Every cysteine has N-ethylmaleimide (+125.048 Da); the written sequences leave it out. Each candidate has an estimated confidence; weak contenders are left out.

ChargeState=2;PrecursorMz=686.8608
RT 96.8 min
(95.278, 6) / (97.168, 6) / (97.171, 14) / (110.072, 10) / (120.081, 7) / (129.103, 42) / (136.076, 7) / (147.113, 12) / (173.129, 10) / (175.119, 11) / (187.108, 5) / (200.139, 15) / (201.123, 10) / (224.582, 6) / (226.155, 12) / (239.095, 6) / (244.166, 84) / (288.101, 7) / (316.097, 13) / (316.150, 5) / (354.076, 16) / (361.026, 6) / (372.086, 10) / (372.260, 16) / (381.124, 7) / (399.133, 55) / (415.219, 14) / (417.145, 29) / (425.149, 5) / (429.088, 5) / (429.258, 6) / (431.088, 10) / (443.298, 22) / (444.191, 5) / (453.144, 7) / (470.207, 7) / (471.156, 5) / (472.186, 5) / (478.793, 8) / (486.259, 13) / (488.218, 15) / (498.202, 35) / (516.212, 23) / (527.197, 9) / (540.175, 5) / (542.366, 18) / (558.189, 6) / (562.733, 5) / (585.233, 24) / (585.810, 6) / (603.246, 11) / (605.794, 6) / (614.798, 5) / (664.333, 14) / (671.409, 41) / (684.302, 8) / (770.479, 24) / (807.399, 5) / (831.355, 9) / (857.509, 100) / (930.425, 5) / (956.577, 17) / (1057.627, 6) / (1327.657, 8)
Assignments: 129.103 y1-H2O, 147.113 y1, 173.129 internal TV-CO, 187.108 internal VS, 200.139 internal AK, 201.123 internal TV, 226.155 y2-H2O, 244.166 y2, 288.101 a2, 316.097 b2, 316.150 internal SVE, 372.260 y3, 399.133 b3-H2O, 415.219 internal VSVE, 417.145 b3, 429.258 y8 2+, 443.298 y4, 478.793 y9 2+, 488.218 a4, 498.202 b4-H2O, 516.212 b4, 542.366 y5, 585.233 b5-H2O, 603.246 b5, 671.409 y6, 684.302 b6-H2O, 770.479 y7, 831.355 b7, 857.509 y8, 930.425 b8, 956.577 y9, 1057.627 y10
Peptide candidates: {"CSTVSVEVAKPK": 0.99}
Molecular formula: C59H101N15O20S
Monoisotopic mass: 1371.7068 Da
Error: +0.2 ppm
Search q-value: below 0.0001
Precursor neutral mass: 1371.707 Da

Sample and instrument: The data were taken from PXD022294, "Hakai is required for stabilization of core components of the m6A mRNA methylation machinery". Organism of origin: Drosophila melanogaster. The sample: strain: S2R+; material: cells; genotype: control knockdown (lacZ dsRNA). Proteins were subjected to digestion with trypsin. How were the spectra acquired? On Q Exactive Plus, using HCD.